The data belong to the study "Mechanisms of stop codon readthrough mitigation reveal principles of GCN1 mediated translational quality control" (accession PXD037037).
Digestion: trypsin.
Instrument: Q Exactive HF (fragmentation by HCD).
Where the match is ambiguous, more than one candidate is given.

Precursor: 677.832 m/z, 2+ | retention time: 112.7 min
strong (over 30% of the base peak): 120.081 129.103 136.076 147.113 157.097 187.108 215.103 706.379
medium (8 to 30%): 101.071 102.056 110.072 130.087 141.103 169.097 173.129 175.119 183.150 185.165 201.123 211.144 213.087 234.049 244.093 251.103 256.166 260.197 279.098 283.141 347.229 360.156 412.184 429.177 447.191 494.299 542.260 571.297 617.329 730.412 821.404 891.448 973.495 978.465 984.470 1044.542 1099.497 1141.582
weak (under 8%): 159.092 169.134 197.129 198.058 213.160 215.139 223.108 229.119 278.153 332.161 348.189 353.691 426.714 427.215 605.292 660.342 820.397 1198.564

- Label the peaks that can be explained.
  147.113 y1, 260.197 y2, 347.229 y3, 494.299 y4, 706.379 y6, 353.691 y6^2, 821.404 y7, 984.470 y8, 1099.497 y9, 1198.564 y10, 157.097 b2, 256.166 b3, 130.087 y1-NH3, 129.103 a2, 173.129 int. SI-CO, 187.108 int. VD-CO, 201.123 int. SI, 213.087 int. DP, 215.103 int. VD, 251.103 int. DY-CO, 279.098 int. DY, 360.156 int. PDF, 447.191 int. PDFS, 120.081 immonium F, 136.076 immonium Y

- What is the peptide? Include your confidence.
  GVVDYDPDFSIK (almost certain)

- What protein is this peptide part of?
  Probable complex I intermediate-associated protein 30, mitochondrial (nuaf-1, Q18726, Caenorhabditis elegans), residues 75 to 86.